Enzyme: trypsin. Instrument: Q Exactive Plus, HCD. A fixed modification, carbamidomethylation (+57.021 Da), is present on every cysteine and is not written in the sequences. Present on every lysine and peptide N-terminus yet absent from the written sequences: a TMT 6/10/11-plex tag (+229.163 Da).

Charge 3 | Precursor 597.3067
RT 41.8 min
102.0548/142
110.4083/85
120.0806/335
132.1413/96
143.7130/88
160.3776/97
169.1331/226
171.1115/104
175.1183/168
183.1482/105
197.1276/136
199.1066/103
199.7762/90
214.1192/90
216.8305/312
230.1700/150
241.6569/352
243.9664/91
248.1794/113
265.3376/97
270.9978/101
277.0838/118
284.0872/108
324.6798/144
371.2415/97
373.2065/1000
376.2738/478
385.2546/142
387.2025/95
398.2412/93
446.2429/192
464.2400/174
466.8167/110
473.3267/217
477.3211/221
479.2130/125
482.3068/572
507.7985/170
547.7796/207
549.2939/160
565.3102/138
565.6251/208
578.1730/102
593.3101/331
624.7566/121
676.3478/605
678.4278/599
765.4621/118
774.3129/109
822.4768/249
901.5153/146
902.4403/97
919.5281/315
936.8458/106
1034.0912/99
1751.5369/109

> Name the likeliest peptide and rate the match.
ESFT(ph)PPGSPVPPLR
Match confidence: 99%
Alternatives: -

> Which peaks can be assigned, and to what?
102.0548	Imm-E
120.0806	Imm-F
175.1183	y(1)
230.1700	cleaved tag
241.6569	y(4) 2+
385.2546	y(3)
446.2429	b(2)
482.3068	y(4)
565.3102	a(3)
593.3101	b(3)
676.3478	b(4)-H3PO4
678.4278	y(6)
765.4621	y(7)
822.4768	y(8)
901.5153	y(9)-H2O
919.5281	y(9)

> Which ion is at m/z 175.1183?
Assignment for m/z 175.1183: y(1), i.e. the last residue (R), charge 1+.

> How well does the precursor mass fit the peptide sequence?
Computed m/z 597.3078, giving -1.8 ppm error.

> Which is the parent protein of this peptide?
Tumor protein D52 isoform X1 (tpd52, A0A8M2B6H9), residues 29 to 42.